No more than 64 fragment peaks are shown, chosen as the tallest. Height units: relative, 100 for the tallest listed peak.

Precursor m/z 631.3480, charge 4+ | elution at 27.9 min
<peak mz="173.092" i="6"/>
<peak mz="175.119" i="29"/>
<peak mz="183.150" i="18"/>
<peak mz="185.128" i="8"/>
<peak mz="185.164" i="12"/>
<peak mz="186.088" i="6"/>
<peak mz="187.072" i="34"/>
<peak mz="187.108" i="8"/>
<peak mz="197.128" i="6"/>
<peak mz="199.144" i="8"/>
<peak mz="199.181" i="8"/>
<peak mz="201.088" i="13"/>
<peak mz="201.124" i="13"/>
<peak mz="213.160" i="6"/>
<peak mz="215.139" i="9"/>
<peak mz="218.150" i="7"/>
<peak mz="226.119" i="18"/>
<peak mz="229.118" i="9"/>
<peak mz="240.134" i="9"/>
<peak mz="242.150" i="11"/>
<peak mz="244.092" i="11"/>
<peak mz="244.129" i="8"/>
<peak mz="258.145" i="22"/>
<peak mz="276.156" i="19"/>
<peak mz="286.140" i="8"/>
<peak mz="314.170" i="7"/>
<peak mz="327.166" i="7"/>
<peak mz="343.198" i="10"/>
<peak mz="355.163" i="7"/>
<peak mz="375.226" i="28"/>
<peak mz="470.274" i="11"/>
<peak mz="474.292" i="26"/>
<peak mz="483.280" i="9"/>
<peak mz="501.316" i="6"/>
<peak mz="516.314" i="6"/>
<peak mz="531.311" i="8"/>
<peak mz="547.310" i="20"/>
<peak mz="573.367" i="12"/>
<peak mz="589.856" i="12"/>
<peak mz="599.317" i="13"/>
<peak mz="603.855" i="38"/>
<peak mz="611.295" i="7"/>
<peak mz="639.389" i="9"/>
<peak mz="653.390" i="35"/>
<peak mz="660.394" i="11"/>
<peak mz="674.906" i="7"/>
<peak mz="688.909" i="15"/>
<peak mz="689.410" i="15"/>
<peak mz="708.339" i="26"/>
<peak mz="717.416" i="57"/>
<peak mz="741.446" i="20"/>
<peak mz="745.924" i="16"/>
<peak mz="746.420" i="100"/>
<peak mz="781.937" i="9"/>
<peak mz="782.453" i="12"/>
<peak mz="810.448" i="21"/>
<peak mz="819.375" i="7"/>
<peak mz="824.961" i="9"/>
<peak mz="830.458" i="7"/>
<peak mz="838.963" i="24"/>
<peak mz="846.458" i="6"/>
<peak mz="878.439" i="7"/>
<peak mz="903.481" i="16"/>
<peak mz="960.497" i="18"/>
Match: RALEEPIRQIVAN(deam)AGGEGSVVVEK
How sure: almost certain
Mods: deamidation on N13 | Calculated monoisotopic mass: 2521.3500 Da | Precursor mass error: +5.1 ppm | Share of listed intensity explained: 72% | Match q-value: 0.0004 | Source protein: Chaperonin GroEL (groEL, A0A0K2G9S5) | Species: Nitrospira moscoviensis | Stretches of unproven order: R1-E4, P6-R8, E23-K24
Peak identities: b13²⁺ (746.420); y7 (717.416); b10²⁺ (603.855); b11²⁺ (653.390); internal AN(deam) (187.072); y3 (375.226); y4 (474.292); b16²⁺ (838.963); y2-H2O (258.145); b15²⁺ (810.448); b9²⁺ (547.310); y2 (276.156); internal GSV-H2O (226.119); y10 (960.497); y9 (903.481); b12²⁺ iso1 (689.410); b12²⁺ (688.909); internal VE-CO (201.124); b5 (599.317); y5 (573.367); internal IV-CO (185.164); y6 (660.394); b4 (470.274); internal QI (242.150); internal N(deam)AG (244.092); internal GSVV (343.198); internal VE (229.118); b8²⁺ (483.280); b14²⁺ (781.937); internal GSV (244.129); internal SV (187.108); internal AL (185.128); internal VAN(deam) (286.140); internal VV (199.144); internal ALE (314.170); y8 (846.458); internal IV (213.160); internal AGG (186.088)

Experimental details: Derived from Nitrospira moscoviensis. The digest was prepared with trypsin. The data come from Q Exactive.